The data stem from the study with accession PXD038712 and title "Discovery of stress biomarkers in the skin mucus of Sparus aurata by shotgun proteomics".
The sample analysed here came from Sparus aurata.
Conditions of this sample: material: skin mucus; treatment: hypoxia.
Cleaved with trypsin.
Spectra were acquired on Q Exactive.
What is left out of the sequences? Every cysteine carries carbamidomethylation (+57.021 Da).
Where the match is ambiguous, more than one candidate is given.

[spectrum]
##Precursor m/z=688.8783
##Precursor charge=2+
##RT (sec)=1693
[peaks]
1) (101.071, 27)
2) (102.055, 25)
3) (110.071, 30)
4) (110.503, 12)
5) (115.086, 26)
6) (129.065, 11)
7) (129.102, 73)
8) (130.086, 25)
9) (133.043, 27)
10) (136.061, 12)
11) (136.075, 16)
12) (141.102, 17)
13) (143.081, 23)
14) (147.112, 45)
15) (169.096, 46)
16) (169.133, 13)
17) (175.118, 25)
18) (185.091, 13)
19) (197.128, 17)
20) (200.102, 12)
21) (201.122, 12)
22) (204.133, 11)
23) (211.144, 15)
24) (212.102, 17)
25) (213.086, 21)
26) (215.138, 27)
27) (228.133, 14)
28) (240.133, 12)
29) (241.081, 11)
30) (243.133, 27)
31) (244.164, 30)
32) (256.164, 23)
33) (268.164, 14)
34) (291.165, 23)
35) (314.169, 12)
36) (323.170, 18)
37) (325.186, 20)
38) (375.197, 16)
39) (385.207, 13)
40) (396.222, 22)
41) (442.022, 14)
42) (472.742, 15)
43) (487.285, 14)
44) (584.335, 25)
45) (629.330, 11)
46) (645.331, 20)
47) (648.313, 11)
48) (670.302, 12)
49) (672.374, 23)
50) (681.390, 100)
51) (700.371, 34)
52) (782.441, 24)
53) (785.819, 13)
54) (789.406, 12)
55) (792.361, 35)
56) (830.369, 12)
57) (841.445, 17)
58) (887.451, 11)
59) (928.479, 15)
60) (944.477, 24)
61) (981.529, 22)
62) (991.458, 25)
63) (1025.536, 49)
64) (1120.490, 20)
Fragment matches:
147.112: y1 +K
204.133: y2 +G
291.165: y3 +S
487.285: y5 +PV
584.335: y6 +P
681.390: y7 +P
782.441: y8 +T
981.529: y10 +AQ
169.096: b2 +AP
268.164: b3 +V
396.222: b4 +Q
129.102: y1-H2O
130.086: y1-NH3
141.102: a2
325.186: int. PVQ
101.071: immonium Q
Best match: APVQAQTPPPVSGK
Reliability: 0.99
Lower-ranked matches: none
Modifications: none; Molecular formula: C61H101N17O19; Share of listed intensity explained: 36%; Bonds covered: 10 of 13; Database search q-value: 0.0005; Neutral mass: 1375.742 Da